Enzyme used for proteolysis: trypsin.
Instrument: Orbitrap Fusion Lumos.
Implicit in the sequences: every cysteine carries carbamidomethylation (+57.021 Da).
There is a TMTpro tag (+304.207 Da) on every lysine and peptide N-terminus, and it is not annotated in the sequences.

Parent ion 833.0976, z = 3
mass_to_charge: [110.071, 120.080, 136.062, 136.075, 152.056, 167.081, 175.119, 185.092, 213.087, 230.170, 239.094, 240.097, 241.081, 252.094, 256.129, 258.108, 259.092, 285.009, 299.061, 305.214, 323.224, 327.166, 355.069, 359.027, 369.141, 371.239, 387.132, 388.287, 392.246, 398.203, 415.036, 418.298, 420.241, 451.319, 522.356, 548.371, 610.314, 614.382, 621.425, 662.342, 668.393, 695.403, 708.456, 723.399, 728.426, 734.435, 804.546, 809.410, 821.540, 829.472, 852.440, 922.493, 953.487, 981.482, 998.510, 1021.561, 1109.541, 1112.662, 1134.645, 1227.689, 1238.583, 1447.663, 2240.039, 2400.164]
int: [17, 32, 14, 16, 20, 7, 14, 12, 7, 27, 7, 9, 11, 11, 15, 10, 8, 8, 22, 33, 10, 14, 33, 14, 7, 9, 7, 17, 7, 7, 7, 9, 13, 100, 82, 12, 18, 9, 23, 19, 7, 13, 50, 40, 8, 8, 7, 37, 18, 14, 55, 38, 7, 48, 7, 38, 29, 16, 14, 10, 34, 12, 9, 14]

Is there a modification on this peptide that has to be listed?
Yes. Modification list: dioxidation on W2 and oxidation on M8.

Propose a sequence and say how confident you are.
SW(+31.99)IEEQEM(+15.99)GSFLSVAK [very likely]

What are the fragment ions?
451.319 (y1), 522.356 (y2), 852.440 (b4), 708.456 (y4), 981.482 (b5), 723.399 (b3), 1238.583 (b7), 305.214 (intact tag), 120.080 (immonium F), 1109.541 (b6), 621.425 (y3), 610.314 (b2), 821.540 (y5), 1112.662 (y8), 695.403 (a3), 241.081 (internal EE-H2O), 258.108 (internal EQ), 240.097 (internal EQ-H2O), 259.092 (internal EE), 392.246 (b1), 953.487 (a5)

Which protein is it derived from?
Cytosol aminopeptidase (Lap3, Q9CPY7), residues 238 to 253.

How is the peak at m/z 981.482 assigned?
Assignment for m/z 981.482: b5, i.e. the first 5 residues (SWIEE), charge 1+.

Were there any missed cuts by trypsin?
It has none.